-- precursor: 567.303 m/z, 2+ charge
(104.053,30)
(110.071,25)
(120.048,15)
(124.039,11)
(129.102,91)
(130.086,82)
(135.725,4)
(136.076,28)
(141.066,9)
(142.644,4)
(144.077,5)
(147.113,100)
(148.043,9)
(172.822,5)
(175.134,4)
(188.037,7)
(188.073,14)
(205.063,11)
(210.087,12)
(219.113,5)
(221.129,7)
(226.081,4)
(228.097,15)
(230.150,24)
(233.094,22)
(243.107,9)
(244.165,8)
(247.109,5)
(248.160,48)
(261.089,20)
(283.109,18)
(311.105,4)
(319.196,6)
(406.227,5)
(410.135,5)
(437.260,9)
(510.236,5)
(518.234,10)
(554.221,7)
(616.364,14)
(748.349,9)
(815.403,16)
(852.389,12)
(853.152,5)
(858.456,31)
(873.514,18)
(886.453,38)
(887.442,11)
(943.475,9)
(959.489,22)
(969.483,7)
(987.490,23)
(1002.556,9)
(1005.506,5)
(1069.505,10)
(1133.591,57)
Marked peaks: y1 = 147.113 | y2 = 248.160 | y3 = 319.196 | y4 = 406.227 | y6 = 616.364 | y8 = 873.514 | y8++ = 437.260 | y9 = 1002.556 | b2 = 261.089 | b4 = 518.234 | b7 = 815.403 | b8 = 886.453 | b9 = 987.490 | y1-H2O = 129.102 | y1-NH3 = 130.086 | y2-H2O = 230.150 | b9-H2O = 969.483 | a2 = 233.094 | a9 = 959.489 | parent = 1133.591 | imm. M = 104.053
Proposed sequence: METRPLSATK
Confidence in the match: 0.99
Explained intensity: 65%
Backbone bonds with an ion: 7 of 9
Measured neutral mass: 1132.591 Da
Cleavage: one end was not made by the enzyme
Residues whose order the peaks leave open: T3-R4, P5-L6

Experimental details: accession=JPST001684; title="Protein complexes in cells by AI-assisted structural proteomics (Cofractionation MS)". The sample was taken from Bacillus subtilis subsp. subtilis str. 168. The sample: strain: 168. Proteins were proteolysed with trypsin. The peptides were measured on Q Exactive.